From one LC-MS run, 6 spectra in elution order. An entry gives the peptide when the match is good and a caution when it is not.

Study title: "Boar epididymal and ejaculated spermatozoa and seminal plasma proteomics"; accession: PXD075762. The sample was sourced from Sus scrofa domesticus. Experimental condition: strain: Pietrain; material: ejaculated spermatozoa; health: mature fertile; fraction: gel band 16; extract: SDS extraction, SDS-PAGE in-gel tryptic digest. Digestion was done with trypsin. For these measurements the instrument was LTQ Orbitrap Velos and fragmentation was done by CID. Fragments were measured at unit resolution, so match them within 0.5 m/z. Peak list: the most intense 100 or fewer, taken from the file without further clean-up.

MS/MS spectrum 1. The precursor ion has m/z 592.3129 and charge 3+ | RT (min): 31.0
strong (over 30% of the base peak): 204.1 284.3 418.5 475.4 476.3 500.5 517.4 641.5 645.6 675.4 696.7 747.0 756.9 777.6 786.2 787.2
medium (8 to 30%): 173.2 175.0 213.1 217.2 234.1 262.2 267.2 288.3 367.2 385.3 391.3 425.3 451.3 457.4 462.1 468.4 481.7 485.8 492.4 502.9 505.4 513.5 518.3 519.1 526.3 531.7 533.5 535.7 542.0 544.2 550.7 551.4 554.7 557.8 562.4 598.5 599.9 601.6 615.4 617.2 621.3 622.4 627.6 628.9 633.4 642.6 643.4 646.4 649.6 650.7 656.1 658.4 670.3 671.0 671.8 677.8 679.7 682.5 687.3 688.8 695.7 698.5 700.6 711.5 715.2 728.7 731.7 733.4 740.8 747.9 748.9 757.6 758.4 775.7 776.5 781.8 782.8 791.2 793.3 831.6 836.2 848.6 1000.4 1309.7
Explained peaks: 262.2: y2; 284.3: b3; 367.2: b4-H2O; 385.3: b4; 418.5: y4; 468.4: b5-H2O; 475.4: y5; 476.3: y5 M+1; 500.5: b10^2; 601.6: b12^2; 617.2: y12^2; 645.6: y13^2; 658.4: y7-NH3; 675.4: y7; 679.7: b14^2; 757.6: b16^2; 776.5: y8
Best match: DPATTGVTK[Carbamidomethyl]ATTVGGVSR, more likely than not
Neutral mass: 1773.917 Da

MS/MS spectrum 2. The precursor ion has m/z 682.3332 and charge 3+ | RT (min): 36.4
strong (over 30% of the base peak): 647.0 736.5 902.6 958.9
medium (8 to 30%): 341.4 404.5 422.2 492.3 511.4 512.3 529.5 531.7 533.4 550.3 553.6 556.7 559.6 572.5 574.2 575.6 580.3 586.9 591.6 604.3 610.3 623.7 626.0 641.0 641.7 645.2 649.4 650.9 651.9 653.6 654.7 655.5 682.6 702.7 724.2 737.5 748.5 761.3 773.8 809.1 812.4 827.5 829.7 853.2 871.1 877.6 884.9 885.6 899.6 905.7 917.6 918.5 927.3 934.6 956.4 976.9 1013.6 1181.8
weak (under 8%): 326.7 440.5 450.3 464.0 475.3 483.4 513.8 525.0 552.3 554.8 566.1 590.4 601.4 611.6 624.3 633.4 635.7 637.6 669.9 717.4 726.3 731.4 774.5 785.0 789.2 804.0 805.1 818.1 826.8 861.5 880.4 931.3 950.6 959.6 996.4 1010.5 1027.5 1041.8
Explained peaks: 341.4: b3; 422.2: y3; 533.4: y4-NH3; 550.3: y4; 574.2: b10^2; 655.5: b11^2; 736.5: y5; 737.5: y5 M+1; 748.5: b12^2; 789.2: y12^2; 853.2: y13^2; 885.6: b8; 899.6: y6; 902.6: y14^2; 958.9: y15^2; 1013.6: y7
Best match: KIVKETEGM[Oxidation]NYWQGW[Dioxidation]K, highly likely
Chemical formula: C92H137N23O28S; Explained intensity: 28%; Bonds covered: 10 of 15; Neutral mass: 2043.978 Da

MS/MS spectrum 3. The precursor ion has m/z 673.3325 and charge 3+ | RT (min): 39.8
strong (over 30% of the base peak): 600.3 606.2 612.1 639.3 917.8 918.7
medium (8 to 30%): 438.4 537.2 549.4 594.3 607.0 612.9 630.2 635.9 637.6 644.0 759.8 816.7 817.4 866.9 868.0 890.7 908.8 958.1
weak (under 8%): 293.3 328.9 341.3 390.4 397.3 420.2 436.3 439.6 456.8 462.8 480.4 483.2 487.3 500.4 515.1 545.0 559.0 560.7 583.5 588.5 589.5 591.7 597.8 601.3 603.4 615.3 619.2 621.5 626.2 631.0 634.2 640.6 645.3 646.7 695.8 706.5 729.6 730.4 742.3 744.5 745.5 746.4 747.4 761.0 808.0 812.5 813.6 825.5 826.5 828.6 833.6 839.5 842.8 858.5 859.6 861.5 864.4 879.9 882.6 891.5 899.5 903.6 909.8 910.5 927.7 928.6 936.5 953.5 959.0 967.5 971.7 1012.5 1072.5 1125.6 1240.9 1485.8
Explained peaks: 341.3: y3; 438.4: y4; 439.6: y4 M+1; 537.2: y9^2; 549.4: y5-NH3; 606.2: y15-H2O^3; 612.1: y15^3; 630.2: y10^2; 742.3: b7-H2O; 759.8: y12^2; 816.7: y13^2; 839.5: b14^2; 866.9: y14^2; 868.0: b15^2; 908.8: y15-H2O^2 or y15-NH3^2; 917.8: y15^2; 936.5: b16^2; 1072.5: y9
Best match: ALTTNC[Carbamidomethyl]VWTIEM[Dioxidation]KPGHK, highly likely
Chemical formula: C87H140N24O27S2; Explained intensity: 39%; Bonds covered: 10 of 16; Neutral mass: 2016.976 Da

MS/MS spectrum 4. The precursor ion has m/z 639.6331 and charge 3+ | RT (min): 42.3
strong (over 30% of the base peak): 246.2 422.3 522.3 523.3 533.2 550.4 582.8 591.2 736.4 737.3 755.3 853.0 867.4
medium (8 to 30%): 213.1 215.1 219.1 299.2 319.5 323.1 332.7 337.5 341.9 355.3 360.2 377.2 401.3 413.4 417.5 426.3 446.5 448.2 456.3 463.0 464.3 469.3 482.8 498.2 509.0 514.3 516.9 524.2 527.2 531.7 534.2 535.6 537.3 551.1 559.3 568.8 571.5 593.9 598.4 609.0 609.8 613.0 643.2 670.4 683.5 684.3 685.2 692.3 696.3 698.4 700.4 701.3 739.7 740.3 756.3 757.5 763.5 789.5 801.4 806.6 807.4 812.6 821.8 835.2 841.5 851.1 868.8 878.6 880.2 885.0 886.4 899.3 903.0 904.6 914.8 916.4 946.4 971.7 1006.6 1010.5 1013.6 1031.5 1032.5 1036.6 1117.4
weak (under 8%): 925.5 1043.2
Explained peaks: 213.1: b2; 422.3: y3; 550.4: y4; 571.5: b5; 591.2: b10^2; 684.3: b11^2; 700.4: b6; 736.4: y5; 757.5: b7; 853.0: y13^2; 899.3: y6; 904.6: b8; 1013.6: y7
Best match: IVKETEGM[Oxidation]NYWQGW[Dioxidation]K, highly likely
Chemical formula: C86H125N21O27S; Explained intensity: 24%; Bonds covered: 9 of 14; Neutral mass: 1915.877 Da

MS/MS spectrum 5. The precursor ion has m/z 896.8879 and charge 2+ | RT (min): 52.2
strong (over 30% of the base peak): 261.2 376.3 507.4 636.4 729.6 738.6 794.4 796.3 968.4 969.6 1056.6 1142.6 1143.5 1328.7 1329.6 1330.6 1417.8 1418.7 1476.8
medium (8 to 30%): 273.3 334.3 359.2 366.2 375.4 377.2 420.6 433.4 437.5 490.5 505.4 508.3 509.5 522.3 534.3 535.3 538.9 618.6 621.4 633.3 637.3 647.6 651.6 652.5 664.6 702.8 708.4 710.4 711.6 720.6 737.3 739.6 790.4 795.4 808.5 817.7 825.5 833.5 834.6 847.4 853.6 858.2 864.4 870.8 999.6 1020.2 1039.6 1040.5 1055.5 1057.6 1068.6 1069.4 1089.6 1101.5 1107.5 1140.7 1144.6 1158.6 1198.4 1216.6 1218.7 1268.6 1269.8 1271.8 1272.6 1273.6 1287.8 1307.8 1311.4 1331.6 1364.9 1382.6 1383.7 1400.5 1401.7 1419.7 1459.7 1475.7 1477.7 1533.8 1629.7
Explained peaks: 261.2: y2; 359.2: y3-NH3; 376.3: y3; 377.2: y3 M+1; 507.4: y4; 508.3: y4 M+1; 522.3: b5; 633.3: b6-H2O; 636.4: y5; 637.3: y5 M+1; 710.4: a7; 737.3: y6; 738.6: b7 or y14^2; 794.4: y7; 795.4: y7 M+1; 825.5: b8; 864.4: y8-NH3; 968.4: y9; 999.6: b10; 1055.5: y10; 1056.6: b11; 1057.6: b11 M+1; 1142.6: y11; 1268.6: b13-H2O; 1328.7: y13; 1417.8: b14; 1475.7: y14; 1629.7: b16-NH3
Best match: FAVFGESSSSGTEMN[Deamidated]NK, about even / FAVFGESSSSGTEMNN[Deamidated]K, about even
Neutral mass: 1791.761 Da

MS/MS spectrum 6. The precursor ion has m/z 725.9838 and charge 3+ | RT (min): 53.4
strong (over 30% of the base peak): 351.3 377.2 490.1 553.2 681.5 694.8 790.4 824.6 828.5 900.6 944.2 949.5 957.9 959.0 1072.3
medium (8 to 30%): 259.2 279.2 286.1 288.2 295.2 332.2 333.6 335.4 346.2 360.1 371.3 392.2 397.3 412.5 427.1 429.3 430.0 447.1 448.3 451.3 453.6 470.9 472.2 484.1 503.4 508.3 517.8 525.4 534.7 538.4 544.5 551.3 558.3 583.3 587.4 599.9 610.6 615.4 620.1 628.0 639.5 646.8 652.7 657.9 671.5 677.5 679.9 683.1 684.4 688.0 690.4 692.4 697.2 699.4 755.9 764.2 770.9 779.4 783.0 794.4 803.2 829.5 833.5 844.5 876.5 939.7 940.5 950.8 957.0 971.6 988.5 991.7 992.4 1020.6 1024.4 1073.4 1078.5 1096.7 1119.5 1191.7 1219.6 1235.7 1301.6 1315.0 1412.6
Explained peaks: 351.3: y3; 360.1: b3-NH3; 377.2: b3; 448.3: y4-H2O; 472.2: b4-H2O; 490.1: b4; 553.2: y5; 610.6: b10^2; 681.5: y6; 779.4: y13^2; 828.5: y7; 829.5: y7 M+1; 876.5: b7; 900.6: y15^2; 957.9: y16^2; 1072.3: y9; 1073.4: y9 M+1; 1219.6: b10
Best match: M[Oxidation]NDLEEKDIDEFQSN[Deamidated]GFK, highly likely
Chemical formula: C92H138N22O37S; Explained intensity: 31%; Bonds covered: 11 of 17; Neutral mass: 2174.930 Da